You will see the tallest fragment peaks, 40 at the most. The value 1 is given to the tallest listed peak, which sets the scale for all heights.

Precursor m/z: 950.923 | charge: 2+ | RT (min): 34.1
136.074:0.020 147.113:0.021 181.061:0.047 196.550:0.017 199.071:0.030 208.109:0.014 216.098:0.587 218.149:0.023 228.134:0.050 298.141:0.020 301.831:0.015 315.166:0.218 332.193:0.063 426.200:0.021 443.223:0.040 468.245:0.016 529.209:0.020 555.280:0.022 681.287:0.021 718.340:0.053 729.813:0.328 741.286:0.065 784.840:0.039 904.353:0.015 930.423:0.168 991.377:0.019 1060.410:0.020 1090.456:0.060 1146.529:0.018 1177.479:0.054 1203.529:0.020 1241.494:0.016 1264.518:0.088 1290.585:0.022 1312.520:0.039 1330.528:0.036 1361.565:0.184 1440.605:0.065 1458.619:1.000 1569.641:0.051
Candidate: SQVQPPSSC[+57.0215]PDYSSYAK
How sure: 99%
Modified residues: carbamidomethylation on C9
Matched intensity: 88%
Cleavages seen: 13 of 16
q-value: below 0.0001
From protein: Glycoside hydrolase family 125 protein (SMACR_07631, A0A8S8ZT88)
Specificity: one end was not made by the enzyme
Matched peaks:
136.074:0.020 [immonium Y] 147.113:0.021 [y1] 181.061:0.047 [unassigned] 196.550:0.017 [unassigned] 199.071:0.030 [b2-17] 208.109:0.014 [unassigned] 216.098:0.587 [b2] 218.149:0.023 [y2] 228.134:0.050 [int(QV)] 298.141:0.020 [b3-17] 301.831:0.015 [unassigned] 315.166:0.218 [b3] 332.193:0.063 [unassigned] 426.200:0.021 [b4-17] 443.223:0.040 [b4] 468.245:0.016 [y4] 529.209:0.020 [int(PPSSC[+57.0215])] 555.280:0.022 [y5] 681.287:0.021 [y12^2] 718.340:0.053 [y6] 729.813:0.328 [y13^2] 741.286:0.065 [unassigned] 784.840:0.039 [y14-18^2] 904.353:0.015 [unassigned] 930.423:0.168 [y8] 991.377:0.019 [unassigned] 1060.410:0.020 [unassigned] 1090.456:0.060 [y9] 1146.529:0.018 [unassigned] 1177.479:0.054 [y10] 1203.529:0.020 [unassigned] 1241.494:0.016 [unassigned] 1264.518:0.088 [y11] 1290.585:0.022 [unassigned] 1312.520:0.039 [unassigned] 1330.528:0.036 [unassigned] 1361.565:0.184 [y12] 1440.605:0.065 [y13-18] 1458.619:1.000 [y13] 1569.641:0.051 [y14-17]

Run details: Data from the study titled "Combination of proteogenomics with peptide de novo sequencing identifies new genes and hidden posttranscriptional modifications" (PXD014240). The sample is from Sordaria macrospora. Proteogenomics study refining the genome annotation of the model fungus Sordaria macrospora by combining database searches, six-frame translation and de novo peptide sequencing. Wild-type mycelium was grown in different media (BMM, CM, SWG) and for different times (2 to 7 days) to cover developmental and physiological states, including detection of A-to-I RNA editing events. Enzyme used for proteolysis: trypsin.